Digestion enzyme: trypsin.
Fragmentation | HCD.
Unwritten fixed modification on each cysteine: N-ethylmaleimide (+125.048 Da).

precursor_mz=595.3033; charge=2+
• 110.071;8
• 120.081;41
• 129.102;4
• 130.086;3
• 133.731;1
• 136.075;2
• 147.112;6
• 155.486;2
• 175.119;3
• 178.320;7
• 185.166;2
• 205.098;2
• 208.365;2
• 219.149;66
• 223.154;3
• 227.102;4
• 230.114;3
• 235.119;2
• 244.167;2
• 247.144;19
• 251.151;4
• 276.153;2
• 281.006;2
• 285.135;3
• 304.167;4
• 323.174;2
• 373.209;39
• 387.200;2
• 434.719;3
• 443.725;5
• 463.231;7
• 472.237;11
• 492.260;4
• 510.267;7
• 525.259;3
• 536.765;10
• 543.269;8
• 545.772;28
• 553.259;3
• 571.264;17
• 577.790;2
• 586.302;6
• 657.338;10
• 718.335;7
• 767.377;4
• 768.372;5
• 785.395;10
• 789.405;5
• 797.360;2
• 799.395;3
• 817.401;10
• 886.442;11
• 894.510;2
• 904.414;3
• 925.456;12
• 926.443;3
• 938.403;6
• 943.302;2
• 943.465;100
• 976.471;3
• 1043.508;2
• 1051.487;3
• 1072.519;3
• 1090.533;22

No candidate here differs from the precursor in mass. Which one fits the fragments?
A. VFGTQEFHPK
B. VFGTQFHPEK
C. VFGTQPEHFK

Choice B, VFGTQFHPEK.

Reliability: confident, 99%
Fragment matches: y1 +K = 147.11; y2 +E = 276.15; y3 +P = 373.21; y4 +H = 510.27; y5 +F = 657.34; y6 +Q = 785.40; y7 +T = 886.44; y7(2+) = 443.73; y8 +G = 943.47; y8(2+) = 472.24; y9 +F = 1090.53; y9(2+) = 545.77; b2 +VF = 247.14; b3 +G = 304.17; b7 = 817.40; b9 +PE = 1043.51; y1-H2O = 129.10; y1-NH3 = 130.09; y4-H2O = 492.26; y6-H2O = 767.38; y6-NH3 = 768.37; y7-H2O(2+) = 434.72; y8-H2O = 925.46; y8-NH3 = 926.44; y8-H2O(2+) = 463.23; y9-H2O = 1072.52; y9-H2O(2+) = 536.77; b4-H2O = 387.20; b7-H2O = 799.40; a2 = 219.15; a7 = 789.41; precursor-H2O(2+) = 586.30; int FG = 205.10; int PE = 227.10; int TQ = 230.11; int HP = 235.12; int FH = 285.14; immonium H = 110.07; immonium F = 120.08